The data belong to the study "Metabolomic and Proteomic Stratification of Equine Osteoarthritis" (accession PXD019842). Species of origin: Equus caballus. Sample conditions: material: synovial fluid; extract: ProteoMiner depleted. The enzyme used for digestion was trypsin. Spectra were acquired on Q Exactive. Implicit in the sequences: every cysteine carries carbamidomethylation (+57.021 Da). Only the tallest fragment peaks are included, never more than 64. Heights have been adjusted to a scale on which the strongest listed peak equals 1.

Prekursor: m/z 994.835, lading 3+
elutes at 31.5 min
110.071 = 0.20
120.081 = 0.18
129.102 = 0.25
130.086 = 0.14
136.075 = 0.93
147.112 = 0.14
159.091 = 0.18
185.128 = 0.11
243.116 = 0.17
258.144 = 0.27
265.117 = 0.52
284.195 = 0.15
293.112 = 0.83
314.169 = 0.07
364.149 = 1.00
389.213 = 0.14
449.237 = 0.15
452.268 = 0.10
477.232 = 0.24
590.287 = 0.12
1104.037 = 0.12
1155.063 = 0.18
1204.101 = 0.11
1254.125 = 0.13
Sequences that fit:
- YEALVVTHESTIRFLQDIYNSNNQK - fairly confident
Modifications: none; Explained intensity: 88%; Cleavages seen: 8 of 24; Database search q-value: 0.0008; Protein: Fibrinogen gamma chain (FGG, F6W2Y1); Position in protein: 122-146; Precursor neutral mass: 2981.483 Da
Explained peaks:
110.071 = 0.20 = immonium H
120.081 = 0.18 = immonium F
129.102 = 0.25 = y1-H2O
130.086 = 0.14 = y1-NH3
136.075 = 0.93 = immonium Y
147.112 = 0.14 = y1
159.091 = 0.18 = none
185.128 = 0.11 = internal AL
243.116 = 0.17 = none
258.144 = 0.27 = y2-NH3
265.117 = 0.52 = a2
284.195 = 0.15 = internal ALV
293.112 = 0.83 = b2
314.169 = 0.07 = internal EAL
364.149 = 1.00 = b3
389.213 = 0.14 = y3
449.237 = 0.15 = a4
452.268 = 0.10 = none
477.232 = 0.24 = b4
590.287 = 0.12 = y5
1104.037 = 0.12 = y18++
1155.063 = 0.18 = none
1204.101 = 0.11 = y20++
1254.125 = 0.13 = none